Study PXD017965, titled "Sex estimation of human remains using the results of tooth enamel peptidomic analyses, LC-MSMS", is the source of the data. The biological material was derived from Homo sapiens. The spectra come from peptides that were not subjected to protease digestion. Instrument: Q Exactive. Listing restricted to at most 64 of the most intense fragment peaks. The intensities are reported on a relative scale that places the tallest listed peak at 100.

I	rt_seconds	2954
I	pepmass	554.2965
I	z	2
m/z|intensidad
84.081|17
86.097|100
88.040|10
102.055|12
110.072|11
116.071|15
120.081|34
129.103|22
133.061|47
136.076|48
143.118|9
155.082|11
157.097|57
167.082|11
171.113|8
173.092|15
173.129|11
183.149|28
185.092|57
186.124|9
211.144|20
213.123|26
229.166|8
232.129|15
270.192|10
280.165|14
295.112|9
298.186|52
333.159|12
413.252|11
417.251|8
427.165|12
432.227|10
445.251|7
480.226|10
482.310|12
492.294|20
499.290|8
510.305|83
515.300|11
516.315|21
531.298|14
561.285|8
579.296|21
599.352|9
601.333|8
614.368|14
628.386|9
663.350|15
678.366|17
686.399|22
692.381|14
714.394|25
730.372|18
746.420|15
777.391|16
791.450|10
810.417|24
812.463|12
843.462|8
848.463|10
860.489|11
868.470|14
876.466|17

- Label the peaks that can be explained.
  133.061 [y1] | 232.129 [y2] | 516.315 [y5] | 663.350 [y6] | 810.417 [y7] | 185.092 [b2] | 777.391 [b7] | 876.466 [b8] | 499.290 [y5-NH3] | 599.352 [y6-CH4SO] | 746.420 [y7-CH4SO] | 167.082 [b2-H2O] | 280.165 [b3-H2O] | 812.463 [b8-CH4SO] | 157.097 [a2] | 333.159 [int. M[+15.9949]GK] | 432.227 [int. M[+15.9949]GKV] | 480.226 [int. FM[+15.9949]GK] | 84.081 [imm K-NH3] | 86.097 [imm L/I] | 120.081 [imm F]

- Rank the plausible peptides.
  SPLFM[+15.9949]GKVVN, probability 99%

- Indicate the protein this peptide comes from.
  Alpha-1-antitrypsin (SERPINA1, P01009), residues 405 to 414.

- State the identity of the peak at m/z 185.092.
  The ion observed at m/z 185.092 is b2. It represents the first 2 residues (SP), charge 1+.

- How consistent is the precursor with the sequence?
  The calculated m/z is 554.2970, so the error is -0.9 ppm.